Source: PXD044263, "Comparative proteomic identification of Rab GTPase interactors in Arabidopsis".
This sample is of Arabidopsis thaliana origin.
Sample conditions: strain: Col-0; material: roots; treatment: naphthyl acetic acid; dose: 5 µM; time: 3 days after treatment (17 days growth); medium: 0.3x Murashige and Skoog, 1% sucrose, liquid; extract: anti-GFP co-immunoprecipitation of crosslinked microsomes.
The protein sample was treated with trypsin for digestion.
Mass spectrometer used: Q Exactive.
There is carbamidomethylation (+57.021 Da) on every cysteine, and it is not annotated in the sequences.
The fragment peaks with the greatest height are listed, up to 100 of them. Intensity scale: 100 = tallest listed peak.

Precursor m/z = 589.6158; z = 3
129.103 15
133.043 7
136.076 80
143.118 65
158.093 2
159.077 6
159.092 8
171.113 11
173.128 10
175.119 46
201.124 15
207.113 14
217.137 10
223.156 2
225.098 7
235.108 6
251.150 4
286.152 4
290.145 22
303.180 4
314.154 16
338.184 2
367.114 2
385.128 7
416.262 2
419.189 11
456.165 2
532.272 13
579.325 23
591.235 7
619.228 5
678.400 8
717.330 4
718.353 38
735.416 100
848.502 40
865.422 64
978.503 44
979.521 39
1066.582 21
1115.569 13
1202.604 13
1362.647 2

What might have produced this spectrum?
{"AVYACSHLFWLEDR": "99%"}

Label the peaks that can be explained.
133.043: immonium C(cam)
136.076: immonium Y
143.118: a(2)
158.093: y(1)-17
159.092: immonium W
171.113: b(2)
175.119: y(1)
207.113: internal-YA-28
223.156: internal-HL-28
225.098: internal-SH
235.108: internal-YA
251.150: internal-HL
290.145: y(2)
338.184: internal-SHL
385.128: internal-CSH
419.189: y(3)
456.165: internal-ACSH
532.272: y(4)
717.330: y(11)^2+
718.353: y(5)
865.422: y(6)
978.503: y(7)
1115.569: y(8)
1202.604: y(9)
Probable second peptide in the scan: LSMLGVYLQR, 2+, precursor 590.33. Ions: b(2) 201.124, y(2) 303.180, y(3) 416.262, y(4) 579.325, y(6) 735.416, y(7) 848.502